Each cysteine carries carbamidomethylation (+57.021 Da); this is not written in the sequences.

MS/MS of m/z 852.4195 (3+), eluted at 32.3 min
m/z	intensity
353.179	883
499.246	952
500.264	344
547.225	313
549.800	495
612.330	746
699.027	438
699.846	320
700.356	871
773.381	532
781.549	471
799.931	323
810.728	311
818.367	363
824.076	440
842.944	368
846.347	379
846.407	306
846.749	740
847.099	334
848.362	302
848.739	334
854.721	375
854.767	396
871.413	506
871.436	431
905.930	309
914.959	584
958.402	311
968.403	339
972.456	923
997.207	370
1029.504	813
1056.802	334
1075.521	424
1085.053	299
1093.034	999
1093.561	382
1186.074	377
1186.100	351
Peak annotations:
  353.18 b4-H2O
  499.25 b5
  549.80 y9++
  612.33 b6
  700.36 y6-NH3
  842.94 y15++
  846.41 precursor-H2O+++
  846.75 precursor-NH3+++
  871.41 b9
  871.44 y16++
  905.93 y17-H2O++
  914.96 y17++
  972.46 y18++
  1093.03 y20++
  1186.10 y22++
Potential peptides:
* SPSVQIDSGSSIPSDQRPSVQIDR 0.90
PTMs: none
Monoisotopic mass: 2554.2623 Da
Error: -10.0 ppm
Share of listed intensity explained: 50%
Bond coverage: 8 of 23
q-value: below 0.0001
Measured neutral mass: 2554.237 Da
Order not fixed by the main ion series: S1-P2, S3-V4, S10-D15, Q16-R24

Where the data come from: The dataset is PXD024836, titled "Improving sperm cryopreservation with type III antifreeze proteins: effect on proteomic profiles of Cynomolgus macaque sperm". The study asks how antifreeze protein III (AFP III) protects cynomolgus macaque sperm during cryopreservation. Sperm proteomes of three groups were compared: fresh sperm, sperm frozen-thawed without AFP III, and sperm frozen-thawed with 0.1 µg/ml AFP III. Sample details: organism: Macaca fascicularis; material: sperm. The peptides come from proteins digested with trypsin. For these measurements the instrument was timsTOF Pro.